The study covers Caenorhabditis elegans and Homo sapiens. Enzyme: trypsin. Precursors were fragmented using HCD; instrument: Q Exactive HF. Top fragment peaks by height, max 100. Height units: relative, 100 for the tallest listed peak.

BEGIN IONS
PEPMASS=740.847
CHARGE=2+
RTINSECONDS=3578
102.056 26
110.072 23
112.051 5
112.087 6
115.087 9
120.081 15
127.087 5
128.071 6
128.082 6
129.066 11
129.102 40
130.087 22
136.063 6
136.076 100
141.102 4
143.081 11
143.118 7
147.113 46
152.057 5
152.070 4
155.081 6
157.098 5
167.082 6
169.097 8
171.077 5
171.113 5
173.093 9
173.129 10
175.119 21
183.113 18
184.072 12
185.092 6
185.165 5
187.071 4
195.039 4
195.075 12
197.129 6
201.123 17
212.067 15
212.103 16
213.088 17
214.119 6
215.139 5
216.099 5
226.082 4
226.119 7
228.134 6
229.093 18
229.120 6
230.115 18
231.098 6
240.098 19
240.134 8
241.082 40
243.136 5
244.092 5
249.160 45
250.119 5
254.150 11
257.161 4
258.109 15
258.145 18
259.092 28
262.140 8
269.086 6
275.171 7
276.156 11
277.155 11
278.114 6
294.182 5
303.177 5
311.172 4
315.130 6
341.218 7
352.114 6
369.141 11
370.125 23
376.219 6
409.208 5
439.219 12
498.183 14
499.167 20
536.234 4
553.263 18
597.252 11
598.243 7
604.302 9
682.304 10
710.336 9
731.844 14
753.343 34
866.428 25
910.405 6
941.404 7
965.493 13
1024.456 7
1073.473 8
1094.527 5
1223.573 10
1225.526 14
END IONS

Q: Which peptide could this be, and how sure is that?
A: QEEEVIAENYEK - confident, 99%

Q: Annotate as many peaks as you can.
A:
| m/z | ion |
|---|---|
| 147.113 | y1 |
| 276.156 | y2 |
| 439.219 | y3 |
| 553.263 | y4 |
| 682.304 | y5 |
| 753.343 | y6 |
| 866.428 | y7 |
| 965.493 | y8 |
| 1223.573 | y10 |
| 258.109 | b2 |
| 129.102 | y1-H2O |
| 130.087 | y1-NH3 |
| 258.145 | y2-H2O |
| 536.234 | y4-NH3 |
| 240.098 | b2-H2O |
| 241.082 | b2-NH3 |
| 369.141 | b3-H2O |
| 370.125 | b3-NH3 |
| 498.183 | b4-H2O |
| 499.167 | b4-NH3 |
| 597.252 | b5-H2O |
| 710.336 | b6-H2O |
| 1024.456 | b9-H2O |
| 230.115 | a2 |
| 731.844 | parent-H2O++ |
| 201.123 | EV-CO internal |
| 216.099 | EN-CO internal |
| 226.082 | EN-H2O internal |
| 229.120 | EV internal |
| 231.098 | EE-CO internal |
| 244.092 | EN internal |
| 250.119 | NY-CO internal |
| 259.092 | EE internal |
| 278.114 | NY internal |
| 315.130 | AEN internal |
| 102.056 | imm E |
| 136.076 | imm Y |

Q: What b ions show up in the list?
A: b2.